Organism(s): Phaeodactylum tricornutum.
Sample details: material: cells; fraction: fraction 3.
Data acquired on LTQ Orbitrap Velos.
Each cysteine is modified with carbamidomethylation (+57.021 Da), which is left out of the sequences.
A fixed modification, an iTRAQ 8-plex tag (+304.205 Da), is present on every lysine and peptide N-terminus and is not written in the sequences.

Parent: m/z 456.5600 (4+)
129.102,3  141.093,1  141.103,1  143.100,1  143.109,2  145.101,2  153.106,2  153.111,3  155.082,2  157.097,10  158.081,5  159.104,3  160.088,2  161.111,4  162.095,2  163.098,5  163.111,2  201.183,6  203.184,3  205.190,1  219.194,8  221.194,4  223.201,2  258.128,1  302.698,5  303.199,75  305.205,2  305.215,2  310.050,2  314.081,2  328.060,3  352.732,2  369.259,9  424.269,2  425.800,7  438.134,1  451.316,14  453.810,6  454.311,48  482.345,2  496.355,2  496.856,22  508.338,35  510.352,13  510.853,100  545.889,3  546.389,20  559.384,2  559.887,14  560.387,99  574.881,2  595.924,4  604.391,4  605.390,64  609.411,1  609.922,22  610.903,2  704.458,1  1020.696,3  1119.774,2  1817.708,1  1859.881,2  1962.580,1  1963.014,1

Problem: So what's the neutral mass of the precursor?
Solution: Neutral mass: 1822.211 Da; formula: (m/z − 1.00728) × 4.

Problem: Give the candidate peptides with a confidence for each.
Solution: KLGLVVPGK
Assignment confidence: 0.99

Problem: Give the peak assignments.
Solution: y(1) (451.316); y(2) (508.338); y(3) (605.390); y(3)^2 (303.199); y(4) (704.458); y(4)^2 (352.732); b(1)^2 (369.259); b(2)^2 (425.800); b(3)^2 (454.311); b(4) (1020.696); b(4)^2 (510.853); b(5) (1119.774); b(5)^2 (560.387); b(6)^2 (609.922); int. PG (155.082); whole tag (305.215)

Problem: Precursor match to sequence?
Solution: The expected m/z is 456.5616, making the error -3.5 ppm.